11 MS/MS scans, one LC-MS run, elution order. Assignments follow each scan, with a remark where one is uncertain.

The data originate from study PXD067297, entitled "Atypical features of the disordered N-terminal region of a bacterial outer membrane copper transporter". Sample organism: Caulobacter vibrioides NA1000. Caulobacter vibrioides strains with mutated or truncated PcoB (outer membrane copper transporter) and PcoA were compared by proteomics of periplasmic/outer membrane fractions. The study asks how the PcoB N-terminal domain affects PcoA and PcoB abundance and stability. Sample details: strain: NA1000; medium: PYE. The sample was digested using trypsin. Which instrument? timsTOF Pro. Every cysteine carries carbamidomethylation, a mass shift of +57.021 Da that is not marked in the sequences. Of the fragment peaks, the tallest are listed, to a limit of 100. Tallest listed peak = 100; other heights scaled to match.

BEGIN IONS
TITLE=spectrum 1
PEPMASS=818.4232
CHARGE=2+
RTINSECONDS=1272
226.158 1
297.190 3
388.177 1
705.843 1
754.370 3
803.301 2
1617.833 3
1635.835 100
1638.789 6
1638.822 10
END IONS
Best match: KPAPGDTSPIRPPSSE 55%; or another sequence or form 45%
Observed mass: 1634.832 Da
Identified fragments: {"b2": 226.158, "b3": 297.190, "y14²⁺": 705.843, "b8": 754.370, "precursor": 1635.835}

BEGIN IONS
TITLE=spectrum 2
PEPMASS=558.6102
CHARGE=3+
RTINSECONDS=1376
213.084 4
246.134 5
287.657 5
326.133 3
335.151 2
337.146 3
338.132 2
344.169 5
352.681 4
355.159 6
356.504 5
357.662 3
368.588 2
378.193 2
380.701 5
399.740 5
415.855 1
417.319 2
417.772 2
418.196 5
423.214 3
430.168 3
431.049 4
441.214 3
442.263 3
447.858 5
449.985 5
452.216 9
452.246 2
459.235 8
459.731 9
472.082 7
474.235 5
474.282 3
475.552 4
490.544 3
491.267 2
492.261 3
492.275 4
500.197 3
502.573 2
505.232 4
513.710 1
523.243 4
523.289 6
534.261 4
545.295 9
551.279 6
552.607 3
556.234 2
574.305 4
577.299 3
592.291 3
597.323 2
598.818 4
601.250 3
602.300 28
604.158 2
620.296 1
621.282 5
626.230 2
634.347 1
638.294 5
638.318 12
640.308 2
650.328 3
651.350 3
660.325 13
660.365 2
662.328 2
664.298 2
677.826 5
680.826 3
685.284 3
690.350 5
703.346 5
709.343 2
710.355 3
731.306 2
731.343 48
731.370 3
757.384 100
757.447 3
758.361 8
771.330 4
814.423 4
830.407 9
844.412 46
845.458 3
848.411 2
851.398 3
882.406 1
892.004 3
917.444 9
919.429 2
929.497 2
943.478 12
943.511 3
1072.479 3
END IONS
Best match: AHAPPQEVSPDEALGR 90%
Modifications: none; Cleavages seen: 7 of 15; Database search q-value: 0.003; Source protein: carbonic anhydrase (CCNA_03687, A0A0H3CE14); Location: 73-88; Observed mass: 1672.809 Da
Identified fragments: {"internal PD": 213.084, "internal PQE-H2O": 337.146, "internal PQE": 355.159, "b7-NH3²⁺": 357.662, "b5": 474.235, "y5": 545.295, "internal PPQEV": 551.279, "precursor-H2O³⁺": 552.607, "a6": 574.305, "b6": 602.300, "y12-H2O²⁺": 640.308, "y6": 660.325, "a7": 703.346, "b7": 731.343, "y7": 757.384, "b8": 830.407, "y8": 844.412, "b9": 917.444, "y9": 943.478}

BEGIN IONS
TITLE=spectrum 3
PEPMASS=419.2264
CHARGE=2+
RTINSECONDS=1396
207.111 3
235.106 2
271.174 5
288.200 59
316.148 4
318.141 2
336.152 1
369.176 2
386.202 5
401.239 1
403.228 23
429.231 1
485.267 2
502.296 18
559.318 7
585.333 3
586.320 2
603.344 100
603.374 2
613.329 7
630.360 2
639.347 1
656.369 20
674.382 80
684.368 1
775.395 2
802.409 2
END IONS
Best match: YATVDLR 99%
Modifications: none; Cleavages seen: 5 of 6; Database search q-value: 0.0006; Source protein: Vitamin B12 receptor (CCNA_01826, A0A0H3C7I0); Location: 600-606; Observed mass: 836.438 Da
Identified fragments: {"a2": 207.111, "b2": 235.106, "y2-NH3": 271.174, "y2": 288.200, "internal TVD": 316.148, "b3-H2O": 318.141, "b3": 336.152, "y3-NH3": 386.202, "y3": 403.228, "internal TVDL": 429.231, "y4-NH3": 485.267, "y4": 502.296, "y5-H2O": 585.333, "y5-NH3": 586.320, "y5": 603.344, "y6-H2O": 656.369, "y6": 674.382}

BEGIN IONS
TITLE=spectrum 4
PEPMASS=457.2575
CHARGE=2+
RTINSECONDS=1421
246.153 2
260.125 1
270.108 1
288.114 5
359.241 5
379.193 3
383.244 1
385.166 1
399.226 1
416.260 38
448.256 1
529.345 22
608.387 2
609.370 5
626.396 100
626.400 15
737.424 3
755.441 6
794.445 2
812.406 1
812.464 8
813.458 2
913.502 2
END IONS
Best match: TGEPIGLAR 99%
Modifications: none; Cleavages seen: 7 of 8; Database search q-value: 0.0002; Source protein: RNA polymerase-binding transcription factor DksA (dksA, B8H0C0); Location: 107-115; Observed mass: 912.500 Da
Identified fragments: {"y2": 246.153, "a3": 260.125, "b3-H2O": 270.108, "b3": 288.114, "y3": 359.241, "b4": 385.166, "y4": 416.260, "precursor-H2O²⁺": 448.256, "y5": 529.345, "y6-NH3": 609.370, "y6": 626.400, "y7-H2O": 737.424, "y7": 755.441, "y8-H2O": 794.445, "y8": 812.464}

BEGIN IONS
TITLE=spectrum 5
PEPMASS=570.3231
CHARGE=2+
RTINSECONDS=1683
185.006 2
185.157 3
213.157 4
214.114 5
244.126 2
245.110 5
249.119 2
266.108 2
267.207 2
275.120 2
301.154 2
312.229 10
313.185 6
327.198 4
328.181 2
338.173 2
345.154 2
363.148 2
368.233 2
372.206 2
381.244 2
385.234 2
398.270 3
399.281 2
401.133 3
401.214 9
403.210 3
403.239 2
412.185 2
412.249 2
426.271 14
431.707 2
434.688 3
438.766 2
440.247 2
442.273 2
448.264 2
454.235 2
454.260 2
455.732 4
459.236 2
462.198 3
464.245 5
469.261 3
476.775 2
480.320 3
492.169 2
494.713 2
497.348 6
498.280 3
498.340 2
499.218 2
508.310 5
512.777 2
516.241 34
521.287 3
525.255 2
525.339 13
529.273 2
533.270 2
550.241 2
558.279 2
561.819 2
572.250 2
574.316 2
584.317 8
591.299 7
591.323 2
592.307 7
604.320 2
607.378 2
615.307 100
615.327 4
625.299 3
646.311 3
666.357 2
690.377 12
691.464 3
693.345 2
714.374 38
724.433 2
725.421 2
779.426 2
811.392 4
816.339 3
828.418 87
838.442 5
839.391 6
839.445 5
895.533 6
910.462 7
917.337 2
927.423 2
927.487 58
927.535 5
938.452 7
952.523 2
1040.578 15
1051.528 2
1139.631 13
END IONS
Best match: VLVNVVDRPE 99%
Modifications: none; Cleavages seen: 8 of 9; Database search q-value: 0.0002; Source protein: precorrin-2 dehydrogenase (CCNA_00024, A0A0H3C2J6); Location: 80-89; Observed mass: 1138.632 Da
Identified fragments: {"b2": 213.157, "y2": 245.110, "b3": 312.229, "internal VNV": 313.185, "y3": 401.214, "b4": 426.271, "b8²⁺": 448.264, "y8-NH3²⁺": 455.732, "y8²⁺": 464.245, "y4-NH3": 499.218, "b5-NH3": 508.310, "y4": 516.241, "b5": 525.339, "precursor-NH3²⁺": 561.819, "b6-NH3": 607.378, "y5": 615.307, "y6": 714.374, "y7-NH3": 811.392, "y7": 828.418, "b8": 895.533, "y8-NH3": 910.462, "y8": 927.487, "y9": 1040.578, "precursor": 1139.631}

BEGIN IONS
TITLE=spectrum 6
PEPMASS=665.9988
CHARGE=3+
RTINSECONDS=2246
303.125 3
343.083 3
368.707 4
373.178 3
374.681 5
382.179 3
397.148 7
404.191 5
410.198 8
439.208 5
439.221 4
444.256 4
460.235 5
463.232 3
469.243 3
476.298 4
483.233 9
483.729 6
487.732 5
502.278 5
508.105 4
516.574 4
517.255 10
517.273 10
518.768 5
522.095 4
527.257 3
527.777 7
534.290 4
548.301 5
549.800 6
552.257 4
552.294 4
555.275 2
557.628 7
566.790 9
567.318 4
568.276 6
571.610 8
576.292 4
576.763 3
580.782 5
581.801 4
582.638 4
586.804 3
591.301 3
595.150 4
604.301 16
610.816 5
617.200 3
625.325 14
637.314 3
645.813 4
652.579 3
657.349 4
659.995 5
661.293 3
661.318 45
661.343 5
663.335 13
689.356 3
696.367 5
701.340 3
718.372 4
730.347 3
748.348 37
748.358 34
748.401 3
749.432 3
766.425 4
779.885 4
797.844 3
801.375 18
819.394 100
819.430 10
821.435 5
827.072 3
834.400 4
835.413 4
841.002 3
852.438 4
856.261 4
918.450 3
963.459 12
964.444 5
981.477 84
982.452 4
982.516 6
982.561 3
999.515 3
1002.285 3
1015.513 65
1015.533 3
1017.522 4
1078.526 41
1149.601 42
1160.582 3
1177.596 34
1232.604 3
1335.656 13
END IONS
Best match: FPHLLSN(+0.98)GNPVASGSLDGGR 65%; or FPHLLSNGN(+0.98)PVASGSLDGGR 15%; or another sequence or form 20%
Too few site-determining ions to place the modification firmly.
Observed mass: 1994.975 Da
Identified fragments (top candidate): {"y8²⁺": 374.681, "y4": 404.191, "y9²⁺": 410.198, "y5": 517.273, "b11-NH3²⁺": 580.782, "y6": 604.301, "precursor-H2O³⁺": 659.995, "y7": 661.318, "y8-H2O": 730.347, "y8": 748.358, "y9-H2O": 801.375, "y9": 819.394, "y10": 918.450, "b9-H2O": 963.459, "b9-NH3": 964.444, "b9": 981.477, "y11": 1015.513, "b10": 1078.526, "a11": 1149.601, "b11-NH3": 1160.582, "b11": 1177.596, "b13": 1335.656}

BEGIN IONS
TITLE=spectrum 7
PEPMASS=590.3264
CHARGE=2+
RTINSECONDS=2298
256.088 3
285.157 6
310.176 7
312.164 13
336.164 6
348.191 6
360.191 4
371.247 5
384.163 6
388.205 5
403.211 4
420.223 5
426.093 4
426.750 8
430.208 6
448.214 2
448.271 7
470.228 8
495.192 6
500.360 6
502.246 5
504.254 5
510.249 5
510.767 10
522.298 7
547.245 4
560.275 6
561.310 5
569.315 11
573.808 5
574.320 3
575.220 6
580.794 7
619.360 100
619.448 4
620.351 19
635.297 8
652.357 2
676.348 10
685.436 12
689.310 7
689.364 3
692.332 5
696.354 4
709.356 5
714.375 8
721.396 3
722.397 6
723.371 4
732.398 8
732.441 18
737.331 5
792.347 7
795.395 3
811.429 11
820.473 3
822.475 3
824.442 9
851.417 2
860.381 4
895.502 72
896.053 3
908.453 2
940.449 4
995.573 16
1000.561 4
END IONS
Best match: ANVYIPAYIR 45%; or another sequence or form 55%
Observed mass: 1178.638 Da
Identified fragments: {"b3": 285.157, "y5²⁺": 310.176, "internal AYI": 348.191, "a4": 420.223, "b4-H2O": 430.208, "b4": 448.214, "y4": 522.298, "b5": 561.310, "y5": 619.360, "y6": 732.441, "y7": 895.502}

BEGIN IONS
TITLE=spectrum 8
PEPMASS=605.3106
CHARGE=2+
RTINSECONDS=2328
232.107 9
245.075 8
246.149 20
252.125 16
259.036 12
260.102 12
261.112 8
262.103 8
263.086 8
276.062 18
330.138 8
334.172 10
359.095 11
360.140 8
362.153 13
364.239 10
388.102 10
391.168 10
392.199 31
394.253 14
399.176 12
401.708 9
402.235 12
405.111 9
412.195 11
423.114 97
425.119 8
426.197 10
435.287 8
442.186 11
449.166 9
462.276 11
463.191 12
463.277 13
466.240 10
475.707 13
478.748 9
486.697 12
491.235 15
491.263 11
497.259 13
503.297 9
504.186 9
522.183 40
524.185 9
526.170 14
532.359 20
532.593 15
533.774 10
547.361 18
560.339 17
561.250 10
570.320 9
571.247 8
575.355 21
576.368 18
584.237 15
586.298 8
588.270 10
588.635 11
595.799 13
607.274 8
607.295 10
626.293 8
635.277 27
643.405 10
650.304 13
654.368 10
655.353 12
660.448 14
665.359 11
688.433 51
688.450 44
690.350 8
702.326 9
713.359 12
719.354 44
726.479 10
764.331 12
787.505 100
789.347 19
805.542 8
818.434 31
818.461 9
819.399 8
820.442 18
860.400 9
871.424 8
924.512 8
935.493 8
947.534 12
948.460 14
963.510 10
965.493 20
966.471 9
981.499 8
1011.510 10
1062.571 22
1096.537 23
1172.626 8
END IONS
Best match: KYGILLVCDE 99%
Modifications: only the fixed ones; Cleavages seen: 6 of 9; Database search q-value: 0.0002; Source protein: Acetyl ornithine aminotransferase (CCNA_03233, A0A0H3CBV1); Location: 255-264; Observed mass: 1208.607 Da
Identified fragments: {"y2-H2O": 245.075, "y2": 263.086, "internal YGI": 334.172, "b7²⁺": 394.253, "y3-H2O": 405.111, "y3": 423.114, "b4": 462.276, "y4": 522.183, "a5": 547.361, "b5": 575.355, "y5": 635.277, "b6": 688.433, "b7": 787.505, "b8": 947.534, "b9": 1062.571}

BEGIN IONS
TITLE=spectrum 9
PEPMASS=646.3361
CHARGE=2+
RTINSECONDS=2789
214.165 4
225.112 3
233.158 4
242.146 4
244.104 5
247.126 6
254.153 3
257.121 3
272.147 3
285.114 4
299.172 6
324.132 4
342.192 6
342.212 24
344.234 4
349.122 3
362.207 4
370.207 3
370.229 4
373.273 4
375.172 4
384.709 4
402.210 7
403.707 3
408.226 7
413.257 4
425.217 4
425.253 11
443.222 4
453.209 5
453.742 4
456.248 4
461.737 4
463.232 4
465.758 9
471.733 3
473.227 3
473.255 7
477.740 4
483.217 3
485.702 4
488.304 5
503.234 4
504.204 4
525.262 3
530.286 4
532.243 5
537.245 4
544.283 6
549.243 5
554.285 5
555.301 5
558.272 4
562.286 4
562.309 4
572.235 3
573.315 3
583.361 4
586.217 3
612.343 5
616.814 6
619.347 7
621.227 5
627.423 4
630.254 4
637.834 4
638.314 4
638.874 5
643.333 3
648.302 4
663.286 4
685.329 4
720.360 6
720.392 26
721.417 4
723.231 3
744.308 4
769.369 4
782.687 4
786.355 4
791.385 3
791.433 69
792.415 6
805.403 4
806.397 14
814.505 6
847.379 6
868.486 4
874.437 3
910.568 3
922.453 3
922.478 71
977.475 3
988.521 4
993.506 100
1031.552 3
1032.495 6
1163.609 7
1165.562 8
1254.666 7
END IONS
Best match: GAGLAMATMDIIK 99%
Modifications: none; Cleavages seen: 8 of 12; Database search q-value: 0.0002; Source protein: Succinate--CoA ligase [ADP-forming] subunit beta (sucC, B8GYZ1); Location: 275-287; Observed mass: 1290.658 Da
Identified fragments: {"b4": 299.172, "a5": 342.212, "b5": 370.207, "y8²⁺": 461.737, "y4": 488.304, "b7-H2O": 554.285, "y11-H2O²⁺": 573.315, "y5": 619.347, "precursor-NH3²⁺": 637.834, "y6": 720.392, "b9-H2O": 786.355, "y7": 791.433, "y8": 922.478, "y9": 993.506, "b11": 1032.495, "y11": 1163.609}

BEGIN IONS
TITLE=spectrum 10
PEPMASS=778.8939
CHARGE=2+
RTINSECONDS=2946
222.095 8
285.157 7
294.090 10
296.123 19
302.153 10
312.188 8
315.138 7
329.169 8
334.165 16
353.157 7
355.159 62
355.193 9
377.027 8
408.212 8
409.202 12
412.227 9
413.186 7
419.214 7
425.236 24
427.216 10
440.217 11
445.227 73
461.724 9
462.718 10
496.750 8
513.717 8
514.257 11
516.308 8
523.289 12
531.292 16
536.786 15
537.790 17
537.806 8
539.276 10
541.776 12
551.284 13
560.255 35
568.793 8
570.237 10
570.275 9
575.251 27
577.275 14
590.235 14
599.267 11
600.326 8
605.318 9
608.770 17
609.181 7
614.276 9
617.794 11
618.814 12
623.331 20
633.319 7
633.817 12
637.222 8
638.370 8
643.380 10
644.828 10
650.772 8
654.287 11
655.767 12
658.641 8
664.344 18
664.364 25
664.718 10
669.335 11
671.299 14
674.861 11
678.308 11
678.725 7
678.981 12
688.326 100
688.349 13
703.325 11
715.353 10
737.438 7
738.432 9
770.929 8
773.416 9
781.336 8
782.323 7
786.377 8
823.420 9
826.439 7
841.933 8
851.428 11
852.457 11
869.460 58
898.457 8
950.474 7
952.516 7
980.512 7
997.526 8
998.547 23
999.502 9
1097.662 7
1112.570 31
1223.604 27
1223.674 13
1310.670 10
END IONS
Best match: GYLPQEPVLDPTLD 80%; or another sequence or form 20%
Observed mass: 1555.773 Da
Identified fragments: {"internal PQE": 355.159, "internal PVLD": 425.236, "y4-H2O": 427.216, "y4": 445.227, "internal PQEPV": 551.284, "y5": 560.255, "internal PQEPVL": 664.364, "b6-NH3": 671.299, "b6": 688.326, "y8": 869.460, "b9-NH3": 980.512, "b9": 997.526, "b10": 1112.570, "y11": 1223.604, "b12": 1310.670}

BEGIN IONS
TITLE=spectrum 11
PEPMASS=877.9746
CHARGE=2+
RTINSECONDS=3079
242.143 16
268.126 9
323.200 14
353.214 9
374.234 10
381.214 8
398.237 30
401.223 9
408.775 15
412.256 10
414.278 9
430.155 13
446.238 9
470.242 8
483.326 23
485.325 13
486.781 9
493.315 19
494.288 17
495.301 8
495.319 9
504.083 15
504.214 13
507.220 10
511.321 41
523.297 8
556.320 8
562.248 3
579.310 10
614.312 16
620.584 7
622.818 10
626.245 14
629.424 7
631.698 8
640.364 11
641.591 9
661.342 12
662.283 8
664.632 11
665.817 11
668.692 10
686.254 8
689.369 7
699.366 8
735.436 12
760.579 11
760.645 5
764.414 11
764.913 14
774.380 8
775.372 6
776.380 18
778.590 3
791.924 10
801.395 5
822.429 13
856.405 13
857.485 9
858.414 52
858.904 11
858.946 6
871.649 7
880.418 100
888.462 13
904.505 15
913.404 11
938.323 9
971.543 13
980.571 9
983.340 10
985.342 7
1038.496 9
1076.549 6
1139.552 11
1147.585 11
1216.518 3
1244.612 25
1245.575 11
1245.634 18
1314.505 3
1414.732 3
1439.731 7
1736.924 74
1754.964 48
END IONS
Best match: QVIGLPSTAILTGGGSFH 99%
Modifications: none; Cleavages seen: 9 of 17; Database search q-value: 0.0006; Source protein: Porphyromonas-type peptidyl-arginine deiminase (CCNA_00211, A0A0H3C5E1); Location: 308-325; Observed mass: 1753.935 Da
Identified fragments: {"b4-NH3": 381.214, "b4": 398.237, "a5": 483.326, "b5-H2O": 493.315, "b5-NH3": 494.288, "y5": 504.214, "b5": 511.321, "y13²⁺": 622.818, "y7": 662.283, "y16²⁺": 764.414, "y16²⁺ iso1": 764.913, "y8": 775.372, "y9": 888.462, "b10": 980.571, "y12": 1147.585, "y13": 1244.612, "y15": 1414.732}